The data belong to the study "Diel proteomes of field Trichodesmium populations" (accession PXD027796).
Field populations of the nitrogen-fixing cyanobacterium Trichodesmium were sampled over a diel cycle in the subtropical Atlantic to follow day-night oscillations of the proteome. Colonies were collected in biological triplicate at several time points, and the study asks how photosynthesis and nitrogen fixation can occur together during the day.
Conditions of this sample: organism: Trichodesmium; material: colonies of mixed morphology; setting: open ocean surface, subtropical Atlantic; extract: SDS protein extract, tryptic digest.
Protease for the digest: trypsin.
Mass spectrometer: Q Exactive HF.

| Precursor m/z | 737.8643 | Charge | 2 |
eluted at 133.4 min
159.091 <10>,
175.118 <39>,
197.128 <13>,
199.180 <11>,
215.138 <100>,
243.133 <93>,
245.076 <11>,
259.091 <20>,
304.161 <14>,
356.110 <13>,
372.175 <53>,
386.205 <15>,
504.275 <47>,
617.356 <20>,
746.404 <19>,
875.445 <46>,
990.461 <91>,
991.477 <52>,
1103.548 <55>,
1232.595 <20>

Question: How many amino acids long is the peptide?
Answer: The peptide has 12 residues.

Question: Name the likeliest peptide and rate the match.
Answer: LEELDEELSIER
Confidence in the match: confident, 99%
Lower-ranked matches: -

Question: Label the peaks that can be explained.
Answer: y1 at 175.118 | a2 at 215.138 | b2 at 243.133 | int. DE at 245.076 | int. EE at 259.091 | y2 at 304.161 | b3 at 372.175 | y4 at 504.275 | y5 at 617.356 | y6 at 746.404 | y7 at 875.445 | y8 at 990.461 | y9 at 1103.548 | y10 at 1232.595

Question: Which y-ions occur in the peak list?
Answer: y1, y2, y4, y5, y6, y7, y8, y9 and y10.

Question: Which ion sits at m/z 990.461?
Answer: The ion y8 gives the peak at m/z 990.461; it corresponds to the last 8 residues (DEELSIER), charge 1+.

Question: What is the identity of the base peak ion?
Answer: At m/z 215.138: a2, corresponding to the first 2 residues (LE), charge 1+, minus CO.